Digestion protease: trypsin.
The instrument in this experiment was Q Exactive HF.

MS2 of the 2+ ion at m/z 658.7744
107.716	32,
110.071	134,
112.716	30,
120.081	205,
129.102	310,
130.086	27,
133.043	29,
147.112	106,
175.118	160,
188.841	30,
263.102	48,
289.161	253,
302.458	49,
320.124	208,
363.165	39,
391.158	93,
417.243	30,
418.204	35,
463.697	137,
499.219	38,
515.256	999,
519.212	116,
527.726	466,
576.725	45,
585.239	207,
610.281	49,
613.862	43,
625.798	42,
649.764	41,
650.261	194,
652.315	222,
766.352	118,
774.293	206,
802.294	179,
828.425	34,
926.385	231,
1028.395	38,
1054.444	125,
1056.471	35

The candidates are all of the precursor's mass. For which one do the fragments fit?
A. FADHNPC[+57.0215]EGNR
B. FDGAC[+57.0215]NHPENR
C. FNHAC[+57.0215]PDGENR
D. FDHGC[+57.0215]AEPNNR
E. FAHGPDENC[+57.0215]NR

B, that is, FDGAC[+57.0215]NHPENR. Match counts for b and y ions: 4 for A, 17 for B, 5 for C, 7 for D and 4 for E.

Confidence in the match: 0.99
Fragment matches: immonium H = 110.071 | immonium F = 120.081 | immonium C(cam) = 133.043 | y1 = 175.118 | b2 = 263.102 | y2 = 289.161 | b3 = 320.124 | a4 = 363.165 | b4 = 391.158 | y3 = 418.204 | y7²⁺ = 463.697 | y8²⁺ = 499.219 | y4 = 515.256 | y9-NH3²⁺ = 519.212 | y9²⁺ = 527.726 | y10-NH3²⁺ = 576.725 | y10²⁺ = 585.239 | parent-H2O²⁺ = 649.764 | parent-NH3²⁺ = 650.261 | y5 = 652.315 | y6 = 766.352 | a7 = 774.293 | b7 = 802.294 | y7 = 926.385 | b9 = 1028.395 | y9 = 1054.444